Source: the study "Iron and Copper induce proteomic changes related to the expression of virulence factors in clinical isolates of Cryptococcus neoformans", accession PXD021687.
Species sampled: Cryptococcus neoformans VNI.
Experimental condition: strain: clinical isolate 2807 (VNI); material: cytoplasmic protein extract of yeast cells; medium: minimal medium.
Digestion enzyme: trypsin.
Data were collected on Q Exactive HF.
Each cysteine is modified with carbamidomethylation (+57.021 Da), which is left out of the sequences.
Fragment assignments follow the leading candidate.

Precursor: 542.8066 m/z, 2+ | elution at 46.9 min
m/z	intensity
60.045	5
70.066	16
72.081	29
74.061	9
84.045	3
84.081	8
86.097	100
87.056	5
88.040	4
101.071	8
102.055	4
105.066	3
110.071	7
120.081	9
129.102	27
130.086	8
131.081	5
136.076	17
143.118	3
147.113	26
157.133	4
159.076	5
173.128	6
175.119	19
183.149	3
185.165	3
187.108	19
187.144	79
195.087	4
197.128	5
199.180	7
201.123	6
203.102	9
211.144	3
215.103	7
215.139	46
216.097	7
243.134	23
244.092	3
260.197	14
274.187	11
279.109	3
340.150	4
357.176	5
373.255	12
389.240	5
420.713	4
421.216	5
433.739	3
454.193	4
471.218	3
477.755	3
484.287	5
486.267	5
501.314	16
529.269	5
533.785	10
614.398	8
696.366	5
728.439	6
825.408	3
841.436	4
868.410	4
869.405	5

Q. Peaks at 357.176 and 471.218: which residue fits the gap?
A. With a residue mass of 114.043, asparagine (N) matches the gap of 114.042.

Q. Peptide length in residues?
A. It has 9 residues.

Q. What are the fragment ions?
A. y1 +R (175.119), y2 +V (274.187), y3 +V (373.255), y4 +Q (501.314), y5 +L (614.398), y6 +N (728.439), y8^2 +EN (486.267), b2 +IE (243.134), b3 +N (357.176), b4 +N (471.218), y4-NH3 (484.287), y8-NH3^2 (477.755), b3-NH3 (340.150), b4-NH3 (454.193), a2 (215.139), int. EN-CO (216.097), int. EN (244.092), imm. V (72.081), imm. E-H2O (84.045), imm. L/I (86.097), imm. N (87.056), imm. Q (101.071), imm. E (102.055)

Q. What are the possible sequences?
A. IENNLQVVR, probability 0.99

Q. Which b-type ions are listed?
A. b2, b3 and b4.

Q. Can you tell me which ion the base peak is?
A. For m/z 86.097, the assignment is imm. L/I: the immonium ion of leucine or isoleucine.

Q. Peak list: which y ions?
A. y1, y2, y3, y4, y5, y6 and y8.

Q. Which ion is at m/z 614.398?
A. The peak at m/z 614.398 belongs to y5, i.e. the last 5 residues (LQVVR), charge 1+.